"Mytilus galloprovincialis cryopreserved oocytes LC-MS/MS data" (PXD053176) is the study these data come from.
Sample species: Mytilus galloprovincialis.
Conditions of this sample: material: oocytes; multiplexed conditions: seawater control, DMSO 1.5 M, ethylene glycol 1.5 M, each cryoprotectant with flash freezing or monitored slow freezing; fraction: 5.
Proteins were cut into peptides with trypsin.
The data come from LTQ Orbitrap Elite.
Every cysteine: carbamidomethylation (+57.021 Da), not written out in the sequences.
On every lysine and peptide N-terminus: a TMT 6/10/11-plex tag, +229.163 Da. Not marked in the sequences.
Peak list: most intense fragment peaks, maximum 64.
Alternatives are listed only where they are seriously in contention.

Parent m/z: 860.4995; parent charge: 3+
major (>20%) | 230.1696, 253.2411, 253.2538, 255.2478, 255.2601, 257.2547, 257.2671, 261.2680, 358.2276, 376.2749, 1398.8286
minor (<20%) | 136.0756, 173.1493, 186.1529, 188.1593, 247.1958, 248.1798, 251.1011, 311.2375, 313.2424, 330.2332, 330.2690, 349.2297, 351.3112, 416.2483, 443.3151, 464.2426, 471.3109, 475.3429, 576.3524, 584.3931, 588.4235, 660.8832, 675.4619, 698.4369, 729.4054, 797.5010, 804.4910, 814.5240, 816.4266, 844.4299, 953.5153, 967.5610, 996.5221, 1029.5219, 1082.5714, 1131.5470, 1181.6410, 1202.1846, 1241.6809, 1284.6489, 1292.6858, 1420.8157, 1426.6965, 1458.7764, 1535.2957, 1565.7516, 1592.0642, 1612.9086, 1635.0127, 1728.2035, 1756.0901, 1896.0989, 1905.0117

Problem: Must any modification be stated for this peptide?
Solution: No.

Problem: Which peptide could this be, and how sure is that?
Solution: QILNVKEDVDYESLVK
Confidence in the match: almost certain, 99%

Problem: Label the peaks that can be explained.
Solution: 230.1696: tag ion, 358.2276: b1, 376.2749: y1, 1398.8286: b8, 471.3109: b2, 698.4369: b4, 330.2332: a1, 475.3429: y2, 584.3931: b3, 675.4619: y4, 1082.5714: y7, 967.5610: y6, 797.5010: b5, 1612.9086: b10, 588.4235: y3, 1181.6410: y8, 136.0756: imm Y, 443.3151: a2, 996.5221: b13++, 1905.0117: b12, 804.4910: y5

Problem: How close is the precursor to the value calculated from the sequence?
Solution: The expected m/z is 860.5015, making the error -2.3 ppm.

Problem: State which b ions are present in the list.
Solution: b1, b2, b3, b4, b5, b8, b10, b12 and b13.

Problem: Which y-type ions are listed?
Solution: y1, y2, y3, y4, y5, y6, y7 and y8.

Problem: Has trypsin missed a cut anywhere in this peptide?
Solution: Total missed: 1 (after K6).